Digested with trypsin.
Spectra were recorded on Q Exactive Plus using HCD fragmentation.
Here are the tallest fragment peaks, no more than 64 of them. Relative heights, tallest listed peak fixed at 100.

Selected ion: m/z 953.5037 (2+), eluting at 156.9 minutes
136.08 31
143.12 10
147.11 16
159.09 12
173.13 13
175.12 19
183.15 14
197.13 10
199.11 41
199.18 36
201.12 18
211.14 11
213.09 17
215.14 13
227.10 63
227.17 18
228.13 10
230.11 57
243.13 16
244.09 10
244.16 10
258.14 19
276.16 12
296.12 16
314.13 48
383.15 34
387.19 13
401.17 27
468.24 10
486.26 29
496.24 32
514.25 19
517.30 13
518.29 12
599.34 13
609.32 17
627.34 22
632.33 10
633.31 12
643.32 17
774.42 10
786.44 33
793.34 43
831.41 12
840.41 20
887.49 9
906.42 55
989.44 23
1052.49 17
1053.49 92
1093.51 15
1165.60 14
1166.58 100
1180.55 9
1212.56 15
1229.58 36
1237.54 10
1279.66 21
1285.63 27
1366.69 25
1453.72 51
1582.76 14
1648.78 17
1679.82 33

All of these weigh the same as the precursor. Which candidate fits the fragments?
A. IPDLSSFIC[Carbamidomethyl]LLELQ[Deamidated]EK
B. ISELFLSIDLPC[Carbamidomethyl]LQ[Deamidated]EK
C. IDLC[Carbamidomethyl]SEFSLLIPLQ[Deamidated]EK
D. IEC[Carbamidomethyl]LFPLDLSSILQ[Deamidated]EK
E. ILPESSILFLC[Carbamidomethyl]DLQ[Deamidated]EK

Candidate E.

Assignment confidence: 0.90
Explained peaks: 147.11 y1; 173.13 internal-SI-CO; 183.15 internal-LP-CO; 199.11 internal-PE-CO; 199.18 a2; 201.12 internal-SI; 211.14 internal-LP; 215.14 internal-LQ[Deamidated]-CO; 227.10 internal-PE; 227.17 b2; 243.13 internal-LQ[Deamidated]; 258.14 y2-H2O; 276.16 y2; 296.12 internal-PES-H2O; 314.13 internal-PES; 387.19 y3-H2O; 401.17 internal-PESS; 514.25 internal-PESSI; 518.29 y4; 599.34 a6; 609.32 b6-H2O; 627.34 b6; 633.31 y5; 793.34 y6; 831.41 y14-H2O++; 840.41 y14++; 906.42 y7; 1053.49 y8; 1166.58 y9; 1279.66 y10; 1366.69 y11; 1453.72 y12; 1582.76 y13; 1679.82 y14